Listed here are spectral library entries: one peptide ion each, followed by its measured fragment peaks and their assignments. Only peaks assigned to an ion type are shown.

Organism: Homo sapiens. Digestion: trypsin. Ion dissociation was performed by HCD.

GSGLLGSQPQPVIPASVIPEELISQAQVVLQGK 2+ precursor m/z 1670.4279
226.119 13 internal QP
315.166 7 b4
332.193 19 y3
422.240 8 internal PQPV
428.251 7 b5
445.277 35 y4
535.324 21 internal PQPVI
544.346 29 y5
643.414 10 y6
682.352 27 b8-18
700.362 35 b8
771.473 9 y7
842.509 14 y8
907.461 14 b10-18
925.474 48 b10
970.571 6 y9
1057.600 24 y10
1121.595 26 b12
1170.685 7 y11
1206.683 5 a13
1216.668 22 b13-18
1234.680 100 b13
1320.752 41 y25^2+
1384.775 6 y26^2+
1402.772 7 b15
1456.812 7 y28^2+
1588.869 11 b17
1638.907 72 y15
1661.924 17 precursor-17^2+
1701.953 32 b18
1751.990 15 y16
1938.088 7 y18
2106.180 87 y20
2219.262 10 y21
2415.388 12 y23
Chance of being right: 0.99

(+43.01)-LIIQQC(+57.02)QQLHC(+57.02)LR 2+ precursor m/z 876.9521
129.102 31 a1
157.097 56 b1
175.119 19 y1
199.181 20 internal II-28
227.175 19 internal II
242.150 13 internal IQ
242.186 9 a2
257.125 14 internal QQ
270.181 100 b2
288.203 17 y2
289.097 7 internal QC(+57.02)
355.235 7 internal IIQ
370.209 8 internal IQQ
383.265 21 b3
417.156 9 internal QQC(+57.02)
448.233 40 y3
568.266 8 y4-17
585.293 51 y4
677.313 17 y10-17^2+
698.376 22 y5
742.366 8 y11^2+
826.436 21 y6
954.494 23 y7
1097.502 8 y8-17
1114.524 45 y8
1225.560 13 y9-17
1242.583 55 y9
1353.618 18 y10-17
1370.641 64 y10
1483.726 25 y11
Chance of being right: 0.99

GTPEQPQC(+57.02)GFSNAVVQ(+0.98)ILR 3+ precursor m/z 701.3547
101.072 6 imm(Q)
102.056 5 imm(E)
120.082 47 imm(F)
133.044 12 imm(C(cam))
159.077 6 b2
175.120 29 y1
199.109 11 internal TP
199.146 5 internal VV
226.119 27 internal QP
227.104 36 internal PE
271.177 6 y2-17
288.205 11 y2
355.163 68 internal PEQ
401.290 21 y3
495.222 14 b5-18
513.233 18 b5
530.333 45 y4
629.403 100 y5
728.470 43 y6
786.896 6 y14-17^2+
795.418 26 y14^2+
799.505 20 y7
913.543 15 y8
1000.588 25 y9
Chance of being right: 0.99

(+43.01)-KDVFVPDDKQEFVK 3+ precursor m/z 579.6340
120.080 24 imm(F)
129.102 44 y1-18
130.086 12 y1-17
147.112 25 y1
187.107 8 internal DV-28
215.102 9 internal DV
219.149 36 internal VF-28
246.181 8 y2
247.143 24 internal VF
270.108 22 b2-17
362.170 15 internal DVF
369.176 12 b3-17
386.202 7 b3
447.238 9 y7^2+
522.292 7 y4
553.278 100 y9^2+
602.813 15 y10^2+
713.308 10 internal PDDKQE
893.468 11 y7
959.445 21 b8
1008.495 11 y8
1105.549 62 y9
Chance of being right: 0.99